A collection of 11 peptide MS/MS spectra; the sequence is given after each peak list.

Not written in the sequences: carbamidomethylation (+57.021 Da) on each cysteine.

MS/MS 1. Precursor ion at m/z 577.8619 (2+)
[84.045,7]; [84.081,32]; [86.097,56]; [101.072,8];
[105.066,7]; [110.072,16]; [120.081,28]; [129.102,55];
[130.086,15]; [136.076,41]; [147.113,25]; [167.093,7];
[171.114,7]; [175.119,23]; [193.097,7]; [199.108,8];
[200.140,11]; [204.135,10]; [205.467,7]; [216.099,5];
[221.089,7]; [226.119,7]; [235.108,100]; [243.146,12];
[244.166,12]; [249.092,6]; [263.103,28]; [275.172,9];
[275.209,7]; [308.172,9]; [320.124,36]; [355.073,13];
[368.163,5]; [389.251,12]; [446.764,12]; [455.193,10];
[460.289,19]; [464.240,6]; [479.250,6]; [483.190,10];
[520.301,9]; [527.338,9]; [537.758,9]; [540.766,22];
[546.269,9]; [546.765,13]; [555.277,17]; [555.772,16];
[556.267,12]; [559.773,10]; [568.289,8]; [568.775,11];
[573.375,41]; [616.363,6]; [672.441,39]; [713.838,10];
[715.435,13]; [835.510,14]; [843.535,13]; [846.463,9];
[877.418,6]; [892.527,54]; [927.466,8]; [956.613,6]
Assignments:
147.113 y1
204.135 y2
275.172 y3
244.166 y5^2+
616.363 y6
715.435 y7
843.535 y8
956.613 y9
527.338 y10^2+
199.108 b2
129.102 y1-H2O
130.086 y1-NH3
171.114 a2
84.045 imm E-H2O
84.081 imm K-NH3
86.097 imm L/I
Rank 1: TPIKVELVAGK (prob. 0.99)

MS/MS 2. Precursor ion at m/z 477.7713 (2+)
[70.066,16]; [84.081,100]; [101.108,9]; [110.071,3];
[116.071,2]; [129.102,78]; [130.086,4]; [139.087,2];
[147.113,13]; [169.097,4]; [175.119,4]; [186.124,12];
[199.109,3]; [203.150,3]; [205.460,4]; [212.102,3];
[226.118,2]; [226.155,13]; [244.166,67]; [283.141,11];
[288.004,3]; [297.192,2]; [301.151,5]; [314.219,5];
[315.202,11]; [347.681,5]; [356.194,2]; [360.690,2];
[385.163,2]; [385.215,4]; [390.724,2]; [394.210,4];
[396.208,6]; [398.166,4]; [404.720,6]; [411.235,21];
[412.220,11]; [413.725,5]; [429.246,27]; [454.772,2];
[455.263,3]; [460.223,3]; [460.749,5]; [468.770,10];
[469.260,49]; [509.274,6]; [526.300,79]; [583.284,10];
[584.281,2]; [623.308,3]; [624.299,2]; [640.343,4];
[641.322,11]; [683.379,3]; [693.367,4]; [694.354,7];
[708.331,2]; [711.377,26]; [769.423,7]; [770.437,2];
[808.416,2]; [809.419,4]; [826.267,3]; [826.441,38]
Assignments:
147.113 y1
244.166 y2
315.202 y3
641.322 y6
769.423 y7
385.215 y7^2+
826.441 y8
413.725 y8^2+
186.124 b2
314.219 b3
429.246 b4
526.300 b5
640.343 b6
711.377 b7
356.194 b7^2+
404.720 b8^2+
129.102 y1-H2O
130.086 y1-NH3
226.155 y2-H2O
624.299 y6-NH3
809.419 y8-NH3
169.097 b2-NH3
297.192 b3-NH3
411.235 b4-H2O
412.220 b4-NH3
509.274 b5-NH3
693.367 b7-H2O
694.354 b7-NH3
347.681 b7-NH3^2+
396.208 b8-NH3^2+
101.108 a1
683.379 a7
468.770 prec-H2O^2+
469.260 prec-NH3^2+
212.102 internal-PN
283.141 internal-PNA
301.151 internal-GKD
398.166 internal-DPNA
70.066 imm P
84.081 imm K-NH3
Rank 1: KGKDPNAPK (prob. 0.99)

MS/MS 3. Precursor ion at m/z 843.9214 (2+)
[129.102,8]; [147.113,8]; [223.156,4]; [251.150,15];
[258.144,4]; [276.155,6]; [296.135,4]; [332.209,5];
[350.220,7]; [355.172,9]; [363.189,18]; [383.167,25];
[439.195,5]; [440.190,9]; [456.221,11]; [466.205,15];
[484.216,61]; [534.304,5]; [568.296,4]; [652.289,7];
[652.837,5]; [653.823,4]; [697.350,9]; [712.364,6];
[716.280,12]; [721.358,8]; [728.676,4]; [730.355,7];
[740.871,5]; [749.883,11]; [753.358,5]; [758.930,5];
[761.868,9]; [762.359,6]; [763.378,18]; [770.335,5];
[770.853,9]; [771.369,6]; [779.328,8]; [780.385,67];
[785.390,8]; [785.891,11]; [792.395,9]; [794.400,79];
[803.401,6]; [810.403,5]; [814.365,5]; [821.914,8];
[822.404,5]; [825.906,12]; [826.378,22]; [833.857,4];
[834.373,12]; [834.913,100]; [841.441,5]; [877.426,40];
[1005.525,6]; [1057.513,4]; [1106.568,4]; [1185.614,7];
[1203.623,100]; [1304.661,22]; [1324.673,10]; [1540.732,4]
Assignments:
147.113 y1
276.155 y2
363.189 y3
780.385 y8
877.426 y9
1005.525 y10
1106.568 y11
1203.623 y12
1304.661 y13
652.837 y13^2+
721.358 y14^2+
749.883 y15^2+
383.167 b4
484.216 b5
810.403 b8
1324.673 b14
1540.732 b16
770.853 b16^2+
129.102 y1-H2O
258.144 y2-H2O
762.359 y8-H2O
1185.614 y12-H2O
712.364 y14-H2O^2+
740.871 y15-H2O^2+
466.205 b5-H2O
792.395 b8-H2O
653.823 b14-H2O^2+
697.350 b15-H2O^2+
761.868 b16-H2O^2+
355.172 a4
456.221 a5
834.913 prec-H2O^2+
296.135 internal-TGH
Rank 1: STGHTPTKPSGSSVSEK (prob. 0.99)

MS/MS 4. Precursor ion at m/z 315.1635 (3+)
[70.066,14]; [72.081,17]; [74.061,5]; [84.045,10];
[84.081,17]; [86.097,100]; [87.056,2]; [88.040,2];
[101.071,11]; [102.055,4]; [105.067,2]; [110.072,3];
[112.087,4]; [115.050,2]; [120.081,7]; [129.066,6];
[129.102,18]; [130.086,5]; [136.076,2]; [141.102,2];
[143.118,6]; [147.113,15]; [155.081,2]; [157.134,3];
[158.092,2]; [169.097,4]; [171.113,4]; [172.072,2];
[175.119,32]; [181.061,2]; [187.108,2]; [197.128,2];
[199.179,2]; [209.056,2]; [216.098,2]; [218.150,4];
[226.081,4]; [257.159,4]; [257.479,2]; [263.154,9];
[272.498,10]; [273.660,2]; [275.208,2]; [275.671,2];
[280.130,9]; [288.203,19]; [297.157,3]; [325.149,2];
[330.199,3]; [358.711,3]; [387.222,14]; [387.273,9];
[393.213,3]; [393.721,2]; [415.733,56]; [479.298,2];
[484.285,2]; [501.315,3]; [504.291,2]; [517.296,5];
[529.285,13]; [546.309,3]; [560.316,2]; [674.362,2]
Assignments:
147.113 y1
74.061 y1^2+
275.208 y2
479.298 y4
275.671 y5^2+
129.102 y1-H2O
130.086 y1-NH3
72.081 imm V
84.081 imm K-NH3
120.081 imm F
Rank 1: M(ox)M(ox)VAGFKK (prob. 0.90)

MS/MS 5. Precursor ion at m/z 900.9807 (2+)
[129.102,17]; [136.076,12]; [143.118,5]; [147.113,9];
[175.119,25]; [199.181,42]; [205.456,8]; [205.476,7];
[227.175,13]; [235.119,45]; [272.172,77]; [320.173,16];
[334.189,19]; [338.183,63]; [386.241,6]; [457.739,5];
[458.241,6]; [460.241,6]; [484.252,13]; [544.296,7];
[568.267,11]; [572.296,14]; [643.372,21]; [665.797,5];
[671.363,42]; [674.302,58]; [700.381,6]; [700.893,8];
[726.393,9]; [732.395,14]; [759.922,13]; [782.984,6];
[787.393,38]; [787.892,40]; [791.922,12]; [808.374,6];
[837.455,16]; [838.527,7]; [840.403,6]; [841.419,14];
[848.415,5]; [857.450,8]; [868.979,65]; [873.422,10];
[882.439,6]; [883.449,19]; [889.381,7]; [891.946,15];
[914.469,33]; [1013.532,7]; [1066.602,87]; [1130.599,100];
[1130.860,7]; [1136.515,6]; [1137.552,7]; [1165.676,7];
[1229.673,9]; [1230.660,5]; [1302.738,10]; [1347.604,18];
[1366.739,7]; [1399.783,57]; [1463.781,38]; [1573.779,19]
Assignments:
175.119 y1
1130.599 y10
1229.673 y11
1366.739 y12
1463.781 y13
732.395 y13^2+
338.183 b3
572.296 b5
671.363 b6
1066.602 y10-CH4SO
1165.676 y11-CH4SO
1302.738 y12-CH4SO
1399.783 y13-CH4SO
791.922 y14-H2O^2+
320.173 b3-H2O
544.296 a5
643.372 a6
868.979 prec-CH4SO^2+
334.189 internal-PHV
Rank 1: SLHPHVPGVTNLQVM(ox)R (prob. 0.90)

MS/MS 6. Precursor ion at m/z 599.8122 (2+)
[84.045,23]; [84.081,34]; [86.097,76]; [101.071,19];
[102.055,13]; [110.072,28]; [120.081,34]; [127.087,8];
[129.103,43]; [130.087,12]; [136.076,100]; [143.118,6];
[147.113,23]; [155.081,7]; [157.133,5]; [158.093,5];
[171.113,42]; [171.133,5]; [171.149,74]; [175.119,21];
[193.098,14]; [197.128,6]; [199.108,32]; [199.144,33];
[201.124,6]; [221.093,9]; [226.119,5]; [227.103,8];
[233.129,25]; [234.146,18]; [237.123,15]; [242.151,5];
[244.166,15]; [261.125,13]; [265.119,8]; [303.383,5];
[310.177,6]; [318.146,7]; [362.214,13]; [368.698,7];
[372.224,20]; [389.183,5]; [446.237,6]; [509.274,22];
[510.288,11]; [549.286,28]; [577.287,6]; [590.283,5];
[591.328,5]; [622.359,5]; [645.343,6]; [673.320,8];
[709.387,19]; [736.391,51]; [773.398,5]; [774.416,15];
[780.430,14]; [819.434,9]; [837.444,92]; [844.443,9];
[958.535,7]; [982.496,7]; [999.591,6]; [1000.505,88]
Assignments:
147.113 y1
234.146 y2
509.274 y4
622.359 y5
709.387 y6
780.430 y7
837.444 y8
1000.505 y9
549.286 y10^2+
199.108 b2
129.103 y1-H2O
130.087 y1-NH3
819.434 y8-H2O
982.496 y9-H2O
171.113 a2
193.098 internal-YG-CO
201.124 internal-SI
221.093 internal-YG
233.129 internal-PY-CO
261.125 internal-PY
318.146 internal-PYG
389.183 internal-PYGA
84.045 imm Q-NH3
84.081 imm K-NH3
86.097 imm L/I
101.071 imm Q
120.081 imm F
136.076 imm Y
Rank 1: TPYGASIFQSK (prob. 0.99)

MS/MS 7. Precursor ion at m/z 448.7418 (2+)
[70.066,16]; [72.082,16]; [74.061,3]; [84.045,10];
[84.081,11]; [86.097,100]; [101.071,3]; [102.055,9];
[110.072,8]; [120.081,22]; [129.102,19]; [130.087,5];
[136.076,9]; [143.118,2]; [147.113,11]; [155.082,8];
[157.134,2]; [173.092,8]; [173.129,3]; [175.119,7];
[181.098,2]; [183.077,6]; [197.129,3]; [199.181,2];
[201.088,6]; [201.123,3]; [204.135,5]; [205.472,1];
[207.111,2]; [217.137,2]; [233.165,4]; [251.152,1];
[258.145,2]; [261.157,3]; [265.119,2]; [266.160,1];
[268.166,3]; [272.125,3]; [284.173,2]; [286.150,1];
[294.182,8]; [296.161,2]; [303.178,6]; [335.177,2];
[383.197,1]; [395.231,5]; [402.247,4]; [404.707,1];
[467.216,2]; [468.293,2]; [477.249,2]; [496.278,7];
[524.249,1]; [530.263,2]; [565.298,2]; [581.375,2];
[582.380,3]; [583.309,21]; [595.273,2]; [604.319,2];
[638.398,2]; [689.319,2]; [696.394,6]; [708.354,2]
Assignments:
147.113 y1
294.182 y2
395.231 y3
496.278 y4
583.309 y5
696.394 y6
201.088 b2
129.102 y1-H2O
130.087 y1-NH3
565.298 y5-H2O
183.077 b2-H2O
296.161 b3-H2O
383.197 b4-H2O
102.055 a1
173.092 a2
173.129 internal-LS-CO
201.123 internal-LS
74.061 imm T
84.045 imm E-H2O
84.081 imm K-NH3
86.097 imm L/I
120.081 imm F
Rank 1: EALSTTFK (prob. 0.99)

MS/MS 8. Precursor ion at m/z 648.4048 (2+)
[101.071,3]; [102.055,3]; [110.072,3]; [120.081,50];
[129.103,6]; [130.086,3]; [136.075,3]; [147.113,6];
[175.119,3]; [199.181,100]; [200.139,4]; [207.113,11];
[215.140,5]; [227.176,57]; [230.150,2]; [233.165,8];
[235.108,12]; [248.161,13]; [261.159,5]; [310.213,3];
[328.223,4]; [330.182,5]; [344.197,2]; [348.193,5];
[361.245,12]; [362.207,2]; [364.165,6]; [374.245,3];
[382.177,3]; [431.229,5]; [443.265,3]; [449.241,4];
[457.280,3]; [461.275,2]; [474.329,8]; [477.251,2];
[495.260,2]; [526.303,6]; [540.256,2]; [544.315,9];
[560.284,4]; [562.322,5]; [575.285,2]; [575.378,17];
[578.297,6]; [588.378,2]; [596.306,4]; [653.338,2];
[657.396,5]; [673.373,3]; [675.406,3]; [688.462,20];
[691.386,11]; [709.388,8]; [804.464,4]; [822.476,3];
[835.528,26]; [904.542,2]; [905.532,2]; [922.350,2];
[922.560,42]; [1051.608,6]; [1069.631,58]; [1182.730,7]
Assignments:
147.113 y1
248.161 y2
361.245 y3
474.329 y4
575.378 y5
688.462 y6
835.528 y7
922.560 y8
1069.631 y9
227.176 b2
374.245 b3
461.275 b4
822.476 b7
129.103 y1-H2O
130.086 y1-NH3
230.150 y2-H2O
905.532 y8-NH3
443.265 b4-H2O
804.464 b7-H2O
199.181 a2
207.113 internal-FS-CO
215.140 internal-LT
233.165 internal-LF-CO
235.108 internal-FS
261.159 internal-LF
310.213 internal-LTL-H2O
328.223 internal-LTL
330.182 internal-LFS-H2O
344.197 internal-FLT-H2O
348.193 internal-LFS
362.207 internal-FLT
364.165 internal-FSF-H2O
382.177 internal-FSF
449.241 internal-SFLT
495.260 internal-LFSF
120.081 imm F
Rank 1: LLFSFLTLITK (prob. 0.99)

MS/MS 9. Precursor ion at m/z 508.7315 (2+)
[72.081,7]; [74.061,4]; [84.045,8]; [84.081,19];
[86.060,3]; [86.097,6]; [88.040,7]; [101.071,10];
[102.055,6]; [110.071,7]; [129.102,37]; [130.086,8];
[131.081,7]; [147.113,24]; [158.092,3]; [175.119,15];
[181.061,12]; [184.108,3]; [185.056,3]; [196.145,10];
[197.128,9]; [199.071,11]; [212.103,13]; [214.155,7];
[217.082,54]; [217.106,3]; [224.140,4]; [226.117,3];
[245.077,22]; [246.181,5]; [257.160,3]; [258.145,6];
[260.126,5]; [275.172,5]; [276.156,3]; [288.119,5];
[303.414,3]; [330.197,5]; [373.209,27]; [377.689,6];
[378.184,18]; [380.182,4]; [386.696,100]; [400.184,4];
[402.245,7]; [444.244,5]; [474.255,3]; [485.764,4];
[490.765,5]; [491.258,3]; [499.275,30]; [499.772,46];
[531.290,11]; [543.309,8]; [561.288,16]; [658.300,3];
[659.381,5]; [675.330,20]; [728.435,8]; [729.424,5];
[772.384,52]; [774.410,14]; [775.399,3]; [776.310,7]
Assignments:
147.113 y1
276.156 y2
373.209 y3
474.255 y4
561.288 y5
675.330 y6
772.384 y7
386.696 y7^2+
245.077 b2
129.102 y1-H2O
130.086 y1-NH3
258.145 y2-H2O
658.300 y6-NH3
377.689 y7-H2O^2+
378.184 y7-NH3^2+
88.040 a1
217.082 a2
184.108 internal-PN-CO
212.103 internal-PN
400.184 internal-PNST
74.061 imm T
84.045 imm E-H2O
84.081 imm K-NH3
102.055 imm E
Rank 1: DEPNSTPEK (prob. 0.99)

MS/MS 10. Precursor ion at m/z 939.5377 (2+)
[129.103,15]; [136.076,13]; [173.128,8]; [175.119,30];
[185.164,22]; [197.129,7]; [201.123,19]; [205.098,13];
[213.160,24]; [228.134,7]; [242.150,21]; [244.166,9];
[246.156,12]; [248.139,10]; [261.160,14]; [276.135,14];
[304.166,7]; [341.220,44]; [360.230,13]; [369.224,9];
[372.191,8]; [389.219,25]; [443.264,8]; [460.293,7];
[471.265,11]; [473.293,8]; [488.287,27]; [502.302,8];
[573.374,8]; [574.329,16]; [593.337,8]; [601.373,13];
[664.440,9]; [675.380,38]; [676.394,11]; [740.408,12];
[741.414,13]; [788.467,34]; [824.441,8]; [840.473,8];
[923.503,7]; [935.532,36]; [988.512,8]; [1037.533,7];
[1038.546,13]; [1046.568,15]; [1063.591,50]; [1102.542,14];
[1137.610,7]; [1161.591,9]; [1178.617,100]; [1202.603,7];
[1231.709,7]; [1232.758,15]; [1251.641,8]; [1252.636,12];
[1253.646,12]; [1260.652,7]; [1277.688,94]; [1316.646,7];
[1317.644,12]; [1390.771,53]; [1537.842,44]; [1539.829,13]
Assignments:
175.119 y1
246.156 y2
574.329 y5
675.380 y6
788.467 y7
935.532 y8
1063.591 y9
1178.617 y10
1277.688 y11
1390.771 y12
1537.842 y13
213.160 b2
341.220 b3
488.287 b4
601.373 b5
1046.568 y9-NH3
1161.591 y10-NH3
1260.652 y11-NH3
824.441 y14-H2O^2+
471.265 b4-NH3
185.164 a2
460.293 a4
573.374 a5
228.134 internal-NI
242.150 internal-LQ
248.139 internal-QF-CO
261.160 internal-FL
276.135 internal-QF
360.230 internal-FLV
389.219 internal-LQF
502.302 internal-LQFL
Rank 1: VLQFLVDQFLTTNIAR (prob. 0.90)

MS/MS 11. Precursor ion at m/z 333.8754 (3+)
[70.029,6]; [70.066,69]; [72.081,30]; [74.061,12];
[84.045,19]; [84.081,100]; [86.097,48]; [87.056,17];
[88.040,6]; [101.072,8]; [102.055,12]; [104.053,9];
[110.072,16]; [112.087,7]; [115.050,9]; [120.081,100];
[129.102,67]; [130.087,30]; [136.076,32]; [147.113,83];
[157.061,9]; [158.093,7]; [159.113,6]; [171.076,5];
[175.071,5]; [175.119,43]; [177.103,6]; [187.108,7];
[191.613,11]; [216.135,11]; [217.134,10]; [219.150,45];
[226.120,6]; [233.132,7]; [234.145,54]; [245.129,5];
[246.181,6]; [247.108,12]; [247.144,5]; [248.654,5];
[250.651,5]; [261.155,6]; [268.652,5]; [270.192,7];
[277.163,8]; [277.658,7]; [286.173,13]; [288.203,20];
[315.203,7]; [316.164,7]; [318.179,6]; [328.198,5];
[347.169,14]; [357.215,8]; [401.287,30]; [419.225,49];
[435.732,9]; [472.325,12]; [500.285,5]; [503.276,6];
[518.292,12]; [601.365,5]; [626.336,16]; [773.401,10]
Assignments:
175.119 y1
288.203 y2
401.287 y3
472.325 y4
601.365 y5
158.093 y1-NH3
270.192 y2-H2O
191.613 b3-NH3^2+
328.198 prec-NH3^3+
84.045 imm E-H2O
84.081 imm K-NH3
86.097 imm L/I
87.056 imm N
102.055 imm E
112.087 imm R-NH3
Rank 1: RKNEALIR (prob. 0.90)

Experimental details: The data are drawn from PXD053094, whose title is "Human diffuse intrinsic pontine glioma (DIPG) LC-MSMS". The sample derives from Homo sapiens. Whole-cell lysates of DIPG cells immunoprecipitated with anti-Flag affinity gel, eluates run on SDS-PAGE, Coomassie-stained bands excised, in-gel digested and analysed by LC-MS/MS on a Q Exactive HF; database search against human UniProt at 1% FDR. Sample details: material: anti-Flag immunoprecipitate from whole-cell lysate; extract: Flag affinity pull-down, SDS-PAGE gel bands. The sample was digested using trypsin. Fragmentation: HCD; instrument: Q Exactive HF.